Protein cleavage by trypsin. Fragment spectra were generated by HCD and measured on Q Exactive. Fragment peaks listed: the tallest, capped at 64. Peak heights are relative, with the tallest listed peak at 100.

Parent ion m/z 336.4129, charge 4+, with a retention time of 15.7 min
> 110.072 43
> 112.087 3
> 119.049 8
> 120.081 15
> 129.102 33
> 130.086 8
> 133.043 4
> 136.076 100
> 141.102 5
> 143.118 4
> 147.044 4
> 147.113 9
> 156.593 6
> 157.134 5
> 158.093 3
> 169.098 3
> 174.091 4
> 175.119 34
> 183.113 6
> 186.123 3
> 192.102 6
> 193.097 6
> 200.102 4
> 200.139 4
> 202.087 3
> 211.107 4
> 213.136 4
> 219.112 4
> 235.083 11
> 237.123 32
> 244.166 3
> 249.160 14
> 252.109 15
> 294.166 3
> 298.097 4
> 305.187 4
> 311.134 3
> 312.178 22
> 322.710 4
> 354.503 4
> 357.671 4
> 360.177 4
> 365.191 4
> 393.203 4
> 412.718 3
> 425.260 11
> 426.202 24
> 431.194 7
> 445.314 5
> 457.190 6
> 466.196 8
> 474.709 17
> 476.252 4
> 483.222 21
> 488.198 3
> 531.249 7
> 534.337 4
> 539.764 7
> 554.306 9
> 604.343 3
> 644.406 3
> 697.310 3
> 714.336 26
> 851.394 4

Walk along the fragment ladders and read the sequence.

Precursor m/z 336.4129, charge 4+, neutral mass 1341.622 Da.

For the y series, read from the C-terminus and start from water plus a proton (19.018):
y1 175.119: +156.101 = R
y2 312.178: +137.059 = H
y3 425.260: +113.082 = L/I
y4 554.306: +129.046 = E
y5 714.336: +160.030 = C(+57.02)
y6 851.394: +137.058 = H
From the final y ion to the full peptide (MH+): 491.24 = a stretch of undetermined residues

What the steps support is (491.24 Da)HC[Carbamidomethyl]ELHR; they leave the rest open. L is written for L/I.

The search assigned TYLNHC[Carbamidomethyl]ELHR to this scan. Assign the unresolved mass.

The gap of 491.24 is TYLN, calculated 491.238.
Peptide mass: 1341.625 Da (calculated).

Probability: 99%
Labelled peaks:
- 175.119: y1
- 312.178: y2
- 156.593: y2(2+)
- 425.260: y3
- 213.136: y3(2+)
- 554.306: y4
- 714.336: y5
- 357.671: y5(2+)
- 851.394: y6
- 426.202: y6(2+)
- 483.222: y7(2+)
- 539.764: y8(2+)
- 360.177: y8(3+)
- 158.093: y1-NH3
- 294.166: y2-H2O
- 697.310: y5-NH3
- 474.709: y7-NH3(2+)
- 531.249: y8-NH3(2+)
- 237.123: a2
- 252.109: NH internal
- 298.097: HC[Carbamidomethyl] internal
- 365.191: LNH internal
- 110.072: immonium H
- 112.087: immonium R-NH3
- 133.043: immonium C(cam)
- 136.076: immonium Y